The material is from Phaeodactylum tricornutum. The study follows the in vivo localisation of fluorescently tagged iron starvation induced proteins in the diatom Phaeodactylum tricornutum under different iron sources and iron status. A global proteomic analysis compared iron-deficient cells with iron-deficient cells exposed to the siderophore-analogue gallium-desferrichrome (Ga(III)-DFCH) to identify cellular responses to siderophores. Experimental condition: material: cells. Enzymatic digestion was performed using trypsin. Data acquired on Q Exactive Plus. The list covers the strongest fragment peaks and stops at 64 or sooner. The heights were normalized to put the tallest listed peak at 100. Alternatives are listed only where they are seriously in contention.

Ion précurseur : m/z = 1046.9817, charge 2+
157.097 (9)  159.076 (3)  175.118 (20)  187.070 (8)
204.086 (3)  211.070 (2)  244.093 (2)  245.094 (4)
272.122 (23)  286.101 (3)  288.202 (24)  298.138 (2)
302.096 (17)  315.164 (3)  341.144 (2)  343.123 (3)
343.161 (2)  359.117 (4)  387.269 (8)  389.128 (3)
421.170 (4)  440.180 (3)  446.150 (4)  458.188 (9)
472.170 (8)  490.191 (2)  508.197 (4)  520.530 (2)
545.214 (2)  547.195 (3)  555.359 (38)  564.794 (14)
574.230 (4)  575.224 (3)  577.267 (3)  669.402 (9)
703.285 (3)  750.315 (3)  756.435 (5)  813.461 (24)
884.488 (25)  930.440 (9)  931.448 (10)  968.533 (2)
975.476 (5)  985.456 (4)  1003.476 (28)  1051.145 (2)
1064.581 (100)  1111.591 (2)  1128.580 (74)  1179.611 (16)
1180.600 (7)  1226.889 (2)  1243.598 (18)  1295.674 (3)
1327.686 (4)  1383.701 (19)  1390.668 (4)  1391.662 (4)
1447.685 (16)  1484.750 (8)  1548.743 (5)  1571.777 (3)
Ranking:
- GVDADSTGFDPM[Oxidation]AGSNPAVIR | 99%
Calculated mass: 2091.9531 Da; Precursor mass error: -2.0 ppm; Cleavages seen: 17 of 20; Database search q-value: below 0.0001; Source protein: Uncharacterized protein (PTTT1_LOCUS27504, A0A8J9TP35); Protein's organism: Phaeodactylum tricornutum; Order taken from the database: G1-V2, P11-M12, P17-A18
Peaks accounted for: 1064.581 is y11-64 | 1128.580 is y11 | 555.359 is y5 | 884.488 is y9 | 288.202 is y2 | 813.461 is y8 | 272.122 is b3 | 175.118 is y1 | 1383.701 is y14-64 | 1243.598 is y12 | 302.096 is DAD internal | 1179.611 is y12-64 | 1447.685 is y14 | 564.794 is y11^2 | 669.402 is y6 | 458.188 is b5 | 157.097 is b2 | 387.269 is y3 | 1484.750 is y15-64 | 187.070 is DA internal | 756.435 is y7 | 1548.743 is y15 | 245.094 is PM[Oxidation] internal | 421.170 is TGFD internal | 1391.662 is y13 M+1 | 574.230 is PM[Oxidation]AGSN internal | 1390.668 is y13 | 159.076 is TG internal | 1571.777 is y16-64 | 315.164 is a4 | 440.180 is b5-18 | 703.285 is b8 | 389.128 is DADS internal | 343.161 is b4 | 545.214 is b6